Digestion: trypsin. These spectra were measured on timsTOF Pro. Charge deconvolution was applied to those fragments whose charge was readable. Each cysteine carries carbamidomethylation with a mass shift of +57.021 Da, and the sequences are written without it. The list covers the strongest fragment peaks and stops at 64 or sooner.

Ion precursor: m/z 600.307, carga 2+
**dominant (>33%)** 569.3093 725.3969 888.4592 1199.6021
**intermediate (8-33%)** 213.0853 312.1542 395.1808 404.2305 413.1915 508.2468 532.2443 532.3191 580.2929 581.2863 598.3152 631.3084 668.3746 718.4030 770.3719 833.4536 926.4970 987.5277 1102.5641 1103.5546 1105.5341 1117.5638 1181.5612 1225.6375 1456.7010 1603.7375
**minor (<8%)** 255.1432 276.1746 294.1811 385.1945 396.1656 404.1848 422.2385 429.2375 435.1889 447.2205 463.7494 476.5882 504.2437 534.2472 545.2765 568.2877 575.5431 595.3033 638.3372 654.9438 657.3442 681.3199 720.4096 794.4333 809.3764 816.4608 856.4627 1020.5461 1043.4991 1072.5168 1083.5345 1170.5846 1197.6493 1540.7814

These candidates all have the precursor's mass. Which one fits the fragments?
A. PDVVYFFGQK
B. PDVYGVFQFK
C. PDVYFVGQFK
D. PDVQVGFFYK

Option B. Matches (b and y ions) = 5 for A, 12 for B, 8 for C and 5 for D.

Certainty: 0.99
Peak identities: 294.1811 -> y2, 422.2385 -> y3, 569.3093 -> y4, 668.3746 -> y5, 725.3969 -> y6, 888.4592 -> y7, 987.5277 -> y8, 1102.5641 -> y9, 213.0853 -> b2, 312.1542 -> b3, 532.2443 -> b5, 631.3084 -> b6, 404.2305 -> y3-18, 504.2437 -> a5, 1199.6021 -> p, 435.1889 -> DVYG internal